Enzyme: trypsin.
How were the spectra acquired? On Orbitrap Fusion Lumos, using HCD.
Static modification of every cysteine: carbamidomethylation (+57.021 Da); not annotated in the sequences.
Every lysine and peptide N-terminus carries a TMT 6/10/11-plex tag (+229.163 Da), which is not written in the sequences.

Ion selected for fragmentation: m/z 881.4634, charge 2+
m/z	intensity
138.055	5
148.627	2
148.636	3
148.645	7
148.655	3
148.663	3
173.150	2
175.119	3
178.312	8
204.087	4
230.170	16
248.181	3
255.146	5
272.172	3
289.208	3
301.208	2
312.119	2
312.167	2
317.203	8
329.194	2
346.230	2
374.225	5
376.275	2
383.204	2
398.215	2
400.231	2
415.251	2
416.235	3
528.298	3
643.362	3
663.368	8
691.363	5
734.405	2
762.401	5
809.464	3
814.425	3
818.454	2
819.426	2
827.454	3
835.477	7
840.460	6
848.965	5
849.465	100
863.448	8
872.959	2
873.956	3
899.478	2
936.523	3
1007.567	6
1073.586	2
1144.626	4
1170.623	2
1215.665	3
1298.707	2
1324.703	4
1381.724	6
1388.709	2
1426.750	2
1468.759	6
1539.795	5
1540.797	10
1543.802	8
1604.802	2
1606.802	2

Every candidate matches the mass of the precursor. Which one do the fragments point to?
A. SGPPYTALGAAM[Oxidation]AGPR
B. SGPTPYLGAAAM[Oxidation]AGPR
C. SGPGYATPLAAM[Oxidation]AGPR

SGPGYATPLAAM[Oxidation]AGPR, labeled C. For the b and y ions, the match counts are 10 for A, 10 for B and 15 for C.

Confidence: very high
What each peak is: {"175.119": "y1", "272.172": "y2", "329.194": "y3", "400.231": "y4", "899.478": "y9", "1388.709": "y14", "317.203": "b1", "374.225": "b2", "528.298": "b4", "691.363": "b5", "762.401": "b6", "863.448": "b7", "1073.586": "b9", "1144.626": "b10", "1215.665": "b11", "255.146": "y2-NH3", "312.167": "y3-NH3", "383.204": "y4-NH3", "835.477": "y9-CH4SO", "936.523": "y10-CH4SO", "1007.567": "y11-CH4SO", "1170.623": "y12-CH4SO", "1324.703": "y14-CH4SO", "1381.724": "y15-CH4SO", "1426.750": "b14-CH4SO", "289.208": "a1", "346.230": "a2", "663.368": "a5", "734.405": "a6", "849.465": "precursor-CH4SO++", "230.170": "intact tag"}